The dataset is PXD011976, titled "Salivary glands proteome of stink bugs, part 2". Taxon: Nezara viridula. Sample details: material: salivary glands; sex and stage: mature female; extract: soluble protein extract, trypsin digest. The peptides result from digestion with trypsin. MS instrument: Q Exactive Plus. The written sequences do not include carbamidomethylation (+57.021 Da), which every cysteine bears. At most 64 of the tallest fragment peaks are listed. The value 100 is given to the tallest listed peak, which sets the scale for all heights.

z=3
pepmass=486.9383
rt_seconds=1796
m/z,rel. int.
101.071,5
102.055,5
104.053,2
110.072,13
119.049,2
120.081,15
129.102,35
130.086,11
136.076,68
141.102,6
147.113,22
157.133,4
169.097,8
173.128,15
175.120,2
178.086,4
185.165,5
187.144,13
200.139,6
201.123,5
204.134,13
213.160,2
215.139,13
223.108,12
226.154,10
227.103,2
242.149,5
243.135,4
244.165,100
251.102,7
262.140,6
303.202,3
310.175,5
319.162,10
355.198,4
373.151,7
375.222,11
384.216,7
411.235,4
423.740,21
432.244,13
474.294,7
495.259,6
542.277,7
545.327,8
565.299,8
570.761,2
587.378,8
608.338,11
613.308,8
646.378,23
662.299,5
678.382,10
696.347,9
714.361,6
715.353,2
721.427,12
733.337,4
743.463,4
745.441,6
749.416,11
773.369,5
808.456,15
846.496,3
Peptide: GGKPAMATVTLLDGK
How sure: 99%
Modifications: none
Molecular formula: C63H111N17O20S
Precursor mass error: +1.3 ppm
Bond coverage: 10 of 14
From protein: Moesin/ezrin/radixin homolog 1 (NEZAVI_LOCUS4608, A0A9P0H1N5)
Location: 18-32
Protein's organism: Nezara viridula
Order not fixed by the main ion series: G1-A5
Fragment annotation: 147.113 = y1; 204.134 = y2; 319.162 = y3; 432.244 = y4; 545.327 = y5; 646.378 = y6; 745.441 = y7; 846.496 = y8; 411.235 = b5; 542.277 = b6; 613.308 = b7; 714.361 = b8; 129.102 = y1-H2O; 130.086 = y1-NH3; 696.347 = b8-H2O; 104.053 = Imm-M